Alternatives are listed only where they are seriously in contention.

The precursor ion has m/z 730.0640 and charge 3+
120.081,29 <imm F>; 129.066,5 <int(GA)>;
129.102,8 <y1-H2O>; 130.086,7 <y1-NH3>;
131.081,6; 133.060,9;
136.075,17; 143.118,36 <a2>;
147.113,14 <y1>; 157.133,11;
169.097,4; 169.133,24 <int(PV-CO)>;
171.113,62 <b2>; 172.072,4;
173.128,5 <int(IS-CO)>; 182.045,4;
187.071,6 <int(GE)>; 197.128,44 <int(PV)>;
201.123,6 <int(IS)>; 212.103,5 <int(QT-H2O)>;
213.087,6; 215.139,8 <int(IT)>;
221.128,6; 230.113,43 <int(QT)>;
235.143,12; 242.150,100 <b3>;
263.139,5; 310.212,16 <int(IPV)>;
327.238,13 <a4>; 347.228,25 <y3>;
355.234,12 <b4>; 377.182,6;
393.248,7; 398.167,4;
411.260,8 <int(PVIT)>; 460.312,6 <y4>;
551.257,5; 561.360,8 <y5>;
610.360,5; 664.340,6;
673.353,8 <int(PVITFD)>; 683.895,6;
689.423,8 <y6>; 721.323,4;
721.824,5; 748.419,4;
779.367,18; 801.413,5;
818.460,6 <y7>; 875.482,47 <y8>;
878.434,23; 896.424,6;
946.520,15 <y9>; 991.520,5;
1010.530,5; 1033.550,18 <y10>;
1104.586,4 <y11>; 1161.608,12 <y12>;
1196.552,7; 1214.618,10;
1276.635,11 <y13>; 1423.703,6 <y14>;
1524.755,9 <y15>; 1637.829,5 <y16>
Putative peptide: AVAIPVITFDGASAGEQTISLK
Conf.: 99%
Close rivals: none found
Modified residues: none; Elemental formula: C98H162N24O32; Monoisotopic mass: 2187.1787 Da; Precursor error: -3.9 ppm

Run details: Species: Marchantia polymorpha. The enzyme used for digestion was trypsin. Setup: Orbitrap Exploris 480, HCD.